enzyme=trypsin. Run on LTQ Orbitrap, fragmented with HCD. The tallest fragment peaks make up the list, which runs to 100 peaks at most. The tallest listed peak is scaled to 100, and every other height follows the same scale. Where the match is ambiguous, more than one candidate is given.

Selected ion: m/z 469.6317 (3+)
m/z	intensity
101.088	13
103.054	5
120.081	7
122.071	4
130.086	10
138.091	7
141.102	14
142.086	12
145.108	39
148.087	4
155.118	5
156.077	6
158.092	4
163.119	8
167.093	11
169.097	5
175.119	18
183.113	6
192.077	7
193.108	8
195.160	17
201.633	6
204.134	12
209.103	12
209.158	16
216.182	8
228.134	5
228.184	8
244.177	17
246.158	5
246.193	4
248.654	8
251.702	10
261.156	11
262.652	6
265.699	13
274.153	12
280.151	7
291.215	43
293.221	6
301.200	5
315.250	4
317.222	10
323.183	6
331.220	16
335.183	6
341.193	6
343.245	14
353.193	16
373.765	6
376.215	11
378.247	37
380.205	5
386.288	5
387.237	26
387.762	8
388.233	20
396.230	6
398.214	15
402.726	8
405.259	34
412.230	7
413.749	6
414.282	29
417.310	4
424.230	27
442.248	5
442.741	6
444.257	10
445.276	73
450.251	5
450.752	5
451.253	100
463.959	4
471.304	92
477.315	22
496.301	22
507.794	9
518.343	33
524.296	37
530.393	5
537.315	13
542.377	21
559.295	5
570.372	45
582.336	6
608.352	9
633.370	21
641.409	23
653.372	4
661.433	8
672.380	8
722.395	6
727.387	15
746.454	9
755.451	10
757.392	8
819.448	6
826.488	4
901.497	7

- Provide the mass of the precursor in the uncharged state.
  1405.873 Da; that is (m/z − 1.00728) times 3.

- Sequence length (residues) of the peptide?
  The peptide has 8 residues.

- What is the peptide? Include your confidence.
  [iTRAQ4plex]-K[iTRAQ4plex]LMLDLNK[iTRAQ4plex]
Match confidence: 99%

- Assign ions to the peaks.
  [(291.215, "y(1)"), (405.259, "y(2)"), (518.343, "y(3)"), (633.370, "y(4)"), (746.454, "y(5)"), (417.310, "b(1)"), (209.158, "b(1)++"), (530.393, "b(2)"), (265.699, "b(2)++"), (661.433, "b(3)"), (331.220, "b(3)++"), (387.762, "b(4)++"), (445.276, "b(5)++"), (388.233, "y(2)-NH3"), (463.959, "precursor-NH3+++"), (145.108, "whole tag")]

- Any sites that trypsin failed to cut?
  Yes, 1; the enzyme did not cut after K1.

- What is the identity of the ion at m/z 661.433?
  m/z 661.433 is labelled b(3), which refers to the first 3 residues (KLM), charge 1+.

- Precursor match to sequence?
  Error in ppm: +2.9 (calculated m/z 469.6304).